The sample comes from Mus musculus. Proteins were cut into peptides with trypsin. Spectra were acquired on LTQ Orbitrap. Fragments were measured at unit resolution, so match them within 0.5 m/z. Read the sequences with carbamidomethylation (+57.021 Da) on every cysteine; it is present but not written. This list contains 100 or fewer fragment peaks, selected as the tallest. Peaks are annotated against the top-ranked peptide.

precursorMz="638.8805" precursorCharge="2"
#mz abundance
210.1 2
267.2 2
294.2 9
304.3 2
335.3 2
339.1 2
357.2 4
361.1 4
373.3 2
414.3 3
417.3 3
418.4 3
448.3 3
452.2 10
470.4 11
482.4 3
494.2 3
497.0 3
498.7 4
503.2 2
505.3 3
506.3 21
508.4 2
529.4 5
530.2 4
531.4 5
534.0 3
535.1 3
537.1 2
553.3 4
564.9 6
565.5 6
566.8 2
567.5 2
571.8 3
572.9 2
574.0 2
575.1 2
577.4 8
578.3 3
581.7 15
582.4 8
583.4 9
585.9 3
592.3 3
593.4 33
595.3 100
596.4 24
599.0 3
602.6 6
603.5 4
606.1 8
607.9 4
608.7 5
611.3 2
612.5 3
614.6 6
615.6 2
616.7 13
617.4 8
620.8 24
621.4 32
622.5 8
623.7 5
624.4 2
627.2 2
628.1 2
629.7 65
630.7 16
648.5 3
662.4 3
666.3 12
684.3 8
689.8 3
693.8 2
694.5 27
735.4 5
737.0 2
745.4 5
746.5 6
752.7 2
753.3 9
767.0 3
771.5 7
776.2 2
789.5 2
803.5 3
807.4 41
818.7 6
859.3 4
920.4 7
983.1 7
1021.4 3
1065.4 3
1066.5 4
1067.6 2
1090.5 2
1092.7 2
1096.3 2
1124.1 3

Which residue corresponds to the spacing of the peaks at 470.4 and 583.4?
The step is 113.0; leucine or isoleucine (L/I) has residue mass 113.1 and matches it.

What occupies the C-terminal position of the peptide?
Arginine, written R.

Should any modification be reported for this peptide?
Yes, namely a heavy SILAC label on R12.

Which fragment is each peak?
294.2 y2 | 506.3 y4 | 593.4 y5 | 694.5 y6 | 807.4 y7 | 582.4 y11^2+ | 357.2 b4 | 470.4 b5 | 583.4 b6 | 684.3 b7 | 771.5 b8 | 789.5 y7-H2O | 452.2 b5-H2O | 666.3 b7-H2O | 753.3 b8-H2O | 629.7 precursor-H2O^2+

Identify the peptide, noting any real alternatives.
{"IAATILTSPDLR[+6.0201]": "99%"}

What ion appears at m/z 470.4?
That's b5 at m/z 470.4, in other words the first 5 residues (IAATI), charge 1+.

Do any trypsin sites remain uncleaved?
No missed sites.